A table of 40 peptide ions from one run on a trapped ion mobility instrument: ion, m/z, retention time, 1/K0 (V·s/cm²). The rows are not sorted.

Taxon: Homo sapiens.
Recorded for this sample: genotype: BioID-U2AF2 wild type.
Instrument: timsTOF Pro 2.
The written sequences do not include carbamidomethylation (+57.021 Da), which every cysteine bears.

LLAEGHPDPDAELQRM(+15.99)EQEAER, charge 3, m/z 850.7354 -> 1/K0 1.036, RT 52.8 min
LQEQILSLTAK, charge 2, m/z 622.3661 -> 1/K0 0.981, RT 63.3 min
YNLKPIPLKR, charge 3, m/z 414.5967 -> 1/K0 0.810, RT 41.6 min
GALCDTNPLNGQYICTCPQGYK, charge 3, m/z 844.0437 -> 1/K0 0.972, RT 70.3 min
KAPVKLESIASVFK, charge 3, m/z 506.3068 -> 1/K0 0.851, RT 61.2 min
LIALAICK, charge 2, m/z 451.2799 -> 1/K0 0.824, RT 61.1 min
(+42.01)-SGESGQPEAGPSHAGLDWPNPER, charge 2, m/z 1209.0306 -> 1/K0 1.263, RT 62.9 min
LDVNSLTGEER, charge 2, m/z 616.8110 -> 1/K0 0.931, RT 55.6 min
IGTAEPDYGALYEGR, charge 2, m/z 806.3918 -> 1/K0 1.065, RT 60.3 min
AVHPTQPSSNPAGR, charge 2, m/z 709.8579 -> 1/K0 1.040, RT 49.8 min
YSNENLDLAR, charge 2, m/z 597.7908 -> 1/K0 0.926, RT 44.1 min
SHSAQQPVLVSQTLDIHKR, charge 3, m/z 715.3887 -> 1/K0 0.988, RT 44.1 min
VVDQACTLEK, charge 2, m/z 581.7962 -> 1/K0 0.946, RT 33.9 min
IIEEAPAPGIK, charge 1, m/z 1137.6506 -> 1/K0 1.422, RT 48.9 min
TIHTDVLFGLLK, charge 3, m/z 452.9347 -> 1/K0 0.781, RT 82.2 min
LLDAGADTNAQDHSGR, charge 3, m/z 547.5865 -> 1/K0 0.871, RT 30.4 min
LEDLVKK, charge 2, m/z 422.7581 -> 1/K0 0.787, RT 66.1 min
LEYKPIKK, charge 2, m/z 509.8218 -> 1/K0 0.880, RT 30.8 min
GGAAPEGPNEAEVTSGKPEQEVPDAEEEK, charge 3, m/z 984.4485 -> 1/K0 1.058, RT 49.6 min
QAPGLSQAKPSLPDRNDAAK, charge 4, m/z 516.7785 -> 1/K0 0.896, RT 39.8 min
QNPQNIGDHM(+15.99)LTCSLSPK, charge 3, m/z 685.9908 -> 1/K0 0.900, RT 48.2 min
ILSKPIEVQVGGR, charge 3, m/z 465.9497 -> 1/K0 0.841, RT 49.9 min
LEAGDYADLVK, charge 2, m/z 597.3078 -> 1/K0 0.923, RT 61.3 min
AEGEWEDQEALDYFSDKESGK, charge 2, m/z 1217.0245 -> 1/K0 1.268, RT 71.1 min
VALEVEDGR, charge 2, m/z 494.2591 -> 1/K0 0.838, RT 41.4 min
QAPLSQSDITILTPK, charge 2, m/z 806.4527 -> 1/K0 1.119, RT 71.2 min
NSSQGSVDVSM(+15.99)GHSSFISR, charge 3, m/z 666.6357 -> 1/K0 0.925, RT 43.4 min
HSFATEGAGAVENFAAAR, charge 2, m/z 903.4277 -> 1/K0 1.129, RT 58.9 min
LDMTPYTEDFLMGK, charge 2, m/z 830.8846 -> 1/K0 1.084, RT 86.2 min
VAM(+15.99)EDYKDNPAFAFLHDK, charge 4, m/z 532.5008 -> 1/K0 0.865, RT 66.2 min
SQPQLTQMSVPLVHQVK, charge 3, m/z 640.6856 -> 1/K0 0.952, RT 65.4 min
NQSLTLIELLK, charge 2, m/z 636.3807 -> 1/K0 0.960, RT 86.8 min
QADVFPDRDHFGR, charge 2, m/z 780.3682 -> 1/K0 1.049, RT 43.0 min
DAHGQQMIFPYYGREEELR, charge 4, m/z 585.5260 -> 1/K0 0.891, RT 64.2 min
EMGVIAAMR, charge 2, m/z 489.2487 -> 1/K0 0.858, RT 55.7 min
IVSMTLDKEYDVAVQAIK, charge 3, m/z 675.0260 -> 1/K0 0.959, RT 77.7 min
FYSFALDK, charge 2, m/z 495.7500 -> 1/K0 0.858, RT 62.9 min
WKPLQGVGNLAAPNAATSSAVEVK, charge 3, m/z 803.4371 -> 1/K0 1.026, RT 70.1 min
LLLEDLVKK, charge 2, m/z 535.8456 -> 1/K0 0.932, RT 66.0 min
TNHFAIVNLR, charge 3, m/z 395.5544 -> 1/K0 0.758, RT 53.4 min